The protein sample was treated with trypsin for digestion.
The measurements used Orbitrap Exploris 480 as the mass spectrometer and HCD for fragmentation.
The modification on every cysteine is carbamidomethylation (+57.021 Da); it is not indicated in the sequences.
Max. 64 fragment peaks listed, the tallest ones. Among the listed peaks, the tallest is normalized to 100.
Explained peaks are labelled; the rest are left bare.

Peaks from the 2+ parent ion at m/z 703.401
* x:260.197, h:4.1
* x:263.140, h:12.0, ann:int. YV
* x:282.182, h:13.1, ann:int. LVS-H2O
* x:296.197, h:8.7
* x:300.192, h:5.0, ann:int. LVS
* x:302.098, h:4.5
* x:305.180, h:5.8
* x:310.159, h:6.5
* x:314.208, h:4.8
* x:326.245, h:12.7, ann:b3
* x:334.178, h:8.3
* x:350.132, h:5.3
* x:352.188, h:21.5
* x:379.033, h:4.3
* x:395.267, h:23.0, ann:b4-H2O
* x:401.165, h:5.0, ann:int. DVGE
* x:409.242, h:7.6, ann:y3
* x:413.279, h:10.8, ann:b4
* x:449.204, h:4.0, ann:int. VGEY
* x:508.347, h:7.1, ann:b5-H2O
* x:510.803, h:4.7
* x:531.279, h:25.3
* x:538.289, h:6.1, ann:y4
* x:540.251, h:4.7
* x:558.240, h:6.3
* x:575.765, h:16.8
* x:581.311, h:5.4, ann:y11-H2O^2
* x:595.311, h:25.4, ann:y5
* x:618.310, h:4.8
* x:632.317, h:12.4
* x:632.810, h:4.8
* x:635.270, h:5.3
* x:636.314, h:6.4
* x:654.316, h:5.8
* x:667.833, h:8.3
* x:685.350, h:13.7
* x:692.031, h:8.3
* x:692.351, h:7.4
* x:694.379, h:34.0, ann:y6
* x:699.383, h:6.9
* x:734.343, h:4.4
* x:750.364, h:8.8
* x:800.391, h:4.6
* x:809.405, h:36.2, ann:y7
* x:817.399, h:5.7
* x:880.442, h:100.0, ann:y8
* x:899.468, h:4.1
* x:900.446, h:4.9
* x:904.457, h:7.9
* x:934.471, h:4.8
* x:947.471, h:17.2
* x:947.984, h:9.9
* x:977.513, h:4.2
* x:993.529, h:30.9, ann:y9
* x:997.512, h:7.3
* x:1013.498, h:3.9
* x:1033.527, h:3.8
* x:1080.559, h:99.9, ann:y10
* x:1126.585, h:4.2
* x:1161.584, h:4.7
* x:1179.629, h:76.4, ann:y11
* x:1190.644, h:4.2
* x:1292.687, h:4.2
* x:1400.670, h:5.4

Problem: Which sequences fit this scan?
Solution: LLVSIADVGEYVK
Chance of being right: 99%

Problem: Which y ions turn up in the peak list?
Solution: y3, y4, y5, y6, y7, y8, y9, y10 and y11.

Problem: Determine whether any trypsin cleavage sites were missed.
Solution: Missed cleavages: none.